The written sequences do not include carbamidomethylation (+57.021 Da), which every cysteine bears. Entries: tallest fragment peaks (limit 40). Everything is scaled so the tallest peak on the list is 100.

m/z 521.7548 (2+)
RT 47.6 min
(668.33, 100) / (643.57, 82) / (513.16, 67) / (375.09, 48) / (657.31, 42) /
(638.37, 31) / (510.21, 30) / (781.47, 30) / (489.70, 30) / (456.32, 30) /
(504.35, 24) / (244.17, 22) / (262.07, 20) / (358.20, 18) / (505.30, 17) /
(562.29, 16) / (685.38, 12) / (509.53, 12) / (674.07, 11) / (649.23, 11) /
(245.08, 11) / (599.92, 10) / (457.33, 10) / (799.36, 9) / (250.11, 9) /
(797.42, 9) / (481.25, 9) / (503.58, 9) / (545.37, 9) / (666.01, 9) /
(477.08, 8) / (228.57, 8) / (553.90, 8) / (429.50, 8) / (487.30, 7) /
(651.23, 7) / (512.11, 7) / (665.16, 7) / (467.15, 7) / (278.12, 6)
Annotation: y2 +PK = 244.17 | y3 +N = 358.20 | y5 +FY = 668.33 | y6 +L = 781.47 | b2 +M(+15.99)N = 262.07 | b3 +L = 375.09 | b5 +FY = 685.38 | b6 +N = 799.36 | y5-NH3 = 651.23 | precursor-H2O++ = 513.16
Putative peptide: M(+15.99)NLFYNPK
Reliability: 95%
Calculated monoisotopic mass: 1041.4954 Da
Precursor error: -0.3 ppm
Explained intensity: 41%
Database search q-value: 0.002
Observed mass: 1041.495 Da
Stretches of unproven order: M1-N2, F4-Y5, P7-K8

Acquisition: The sample was sourced from Staphylococcus aureus subsp. aureus str. Newman. Conditions of this sample: strain: Newman; material: cells; medium: chemically defined medium without methionine; treatment: methionine addition after methionine deprivation; dose: 10 mM methionine; time: 60 min after methionine addition; method: Orbitrap Elite, label-free. The proteins had been digested by trypsin. The method of fragmentation was CID. Fragment m/z values are accurate only to about 0.5.